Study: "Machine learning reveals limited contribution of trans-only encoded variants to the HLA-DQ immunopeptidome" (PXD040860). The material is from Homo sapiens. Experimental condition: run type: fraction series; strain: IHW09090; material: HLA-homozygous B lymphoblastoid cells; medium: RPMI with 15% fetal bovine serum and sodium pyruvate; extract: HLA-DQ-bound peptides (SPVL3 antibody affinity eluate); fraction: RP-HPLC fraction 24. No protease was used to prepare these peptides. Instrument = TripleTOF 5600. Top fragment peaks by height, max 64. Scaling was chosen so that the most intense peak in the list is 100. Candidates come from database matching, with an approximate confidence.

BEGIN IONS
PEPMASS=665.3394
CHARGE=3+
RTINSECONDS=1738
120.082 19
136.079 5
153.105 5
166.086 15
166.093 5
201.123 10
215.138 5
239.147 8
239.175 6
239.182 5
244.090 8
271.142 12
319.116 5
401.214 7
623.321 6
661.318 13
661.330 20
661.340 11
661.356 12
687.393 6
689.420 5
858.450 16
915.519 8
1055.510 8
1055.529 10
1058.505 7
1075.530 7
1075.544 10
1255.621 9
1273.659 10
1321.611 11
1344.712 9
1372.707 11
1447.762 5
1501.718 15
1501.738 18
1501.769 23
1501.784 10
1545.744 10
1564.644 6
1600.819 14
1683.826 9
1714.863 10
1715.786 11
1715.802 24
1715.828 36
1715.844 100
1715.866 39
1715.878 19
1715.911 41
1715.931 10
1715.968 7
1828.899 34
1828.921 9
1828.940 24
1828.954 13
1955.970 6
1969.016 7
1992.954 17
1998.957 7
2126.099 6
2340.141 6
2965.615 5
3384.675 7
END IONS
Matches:
1) REIFDSRGNPTVEVDLF (confidence 0.90)
Mods: none | Elemental formula: C88H136N24O29 | Monoisotopic mass: 1992.9905 Da | Error: +2.9 ppm | Matched intensity: 19% | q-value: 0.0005 | Protein: Alpha-enolase (ENO1, P06733) | Location: 9-25 | Species: Homo sapiens
Interpreted peaks:
120.082	imm(F)
166.086	y(1)
661.330	b(5)
1058.505	b(9)-NH3
1075.530	b(9)
1255.621	b(11)-H2O
1372.707	b(12)
1501.738	b(13)
1600.819	b(14)
1715.828	b(15)
1828.921	b(16)